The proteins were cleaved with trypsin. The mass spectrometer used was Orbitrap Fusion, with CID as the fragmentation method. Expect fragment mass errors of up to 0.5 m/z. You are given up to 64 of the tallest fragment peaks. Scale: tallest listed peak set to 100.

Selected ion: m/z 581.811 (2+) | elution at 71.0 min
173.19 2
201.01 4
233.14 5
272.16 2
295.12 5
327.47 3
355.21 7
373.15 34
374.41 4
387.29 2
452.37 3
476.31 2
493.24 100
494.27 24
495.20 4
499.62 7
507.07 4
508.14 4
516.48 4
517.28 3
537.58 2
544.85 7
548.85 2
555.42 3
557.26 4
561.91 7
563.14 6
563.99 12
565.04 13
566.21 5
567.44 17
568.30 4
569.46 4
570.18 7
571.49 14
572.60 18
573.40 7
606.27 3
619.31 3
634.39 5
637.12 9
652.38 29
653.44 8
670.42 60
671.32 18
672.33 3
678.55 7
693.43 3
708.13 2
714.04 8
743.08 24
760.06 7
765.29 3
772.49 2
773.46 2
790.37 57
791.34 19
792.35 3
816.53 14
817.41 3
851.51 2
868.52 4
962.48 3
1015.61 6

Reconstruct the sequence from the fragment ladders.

In neutral form, the 2+ precursor at m/z 581.811 has a mass of 1161.607 Da.

The y-ion series, read from the C-terminus, with a start of 19.018 (water plus a proton):
y2 295.12: +276.10 = tentatively E + F, or E + M(+15.99), or L/I + Y, order unknown
y4 493.24: +198.12 = tentatively P + T, or V + V, order unknown
y5 606.27: +113.03 = L/I
y6 693.43: +87.16 = S
y7 790.37: +96.94 = P
y9 962.48: +172.11 = tentatively A + T, or D + G, order unknown
Remaining mass between the last y ion and MH+: 200.13 = tentatively A + E, or L/I + S, or T + V, order unknown

The b series goes from the N-terminus, and its starting value is a proton (1.007):
b2 201.01: +200.00 = tentatively A + E, or L/I + S, or T + V, order unknown
b3 272.16: +71.15 = A
b4 373.15: +100.99 = T
b6 557.26: +184.11 = tentatively A + L/I, or P + S, order unknown
b7 670.42: +113.16 = L/I
b9 868.52: +198.10 = tentatively P + T, or V + V, order unknown
b10 1015.61: +147.09 = F
Remainder from the last b ion to MH+ minus water: 128.99 = E

Sequence with mass gaps: [gap 200.00]ATPSL[gap 198.10]FE. Read L as L or I.

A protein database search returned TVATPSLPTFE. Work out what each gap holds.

The gap of 200.00 is TV, calculated 200.116.
The gap of 198.10 is PT, calculated 198.100.
The peptide's calculated mass is 1161.592 Da.

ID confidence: 99%
Interpreted peaks: 173.19: a2 | 201.01: b2 | 272.16: b3 | 295.12: y2 | 355.21: b4-H2O | 373.15: b4 | 452.37: b5-H2O | 493.24: y4 | 494.27: y4 iso1 | 557.26: b6 | 572.60: precursor-H2O 2+ | 606.27: y5 | 652.38: b7-H2O | 653.44: b7-H2O iso1 | 670.42: b7 | 671.32: b7 iso1 | 693.43: y6 | 772.49: y7-H2O | 790.37: y7 | 791.34: y7 iso1 | 868.52: b9 | 962.48: y9 | 1015.61: b10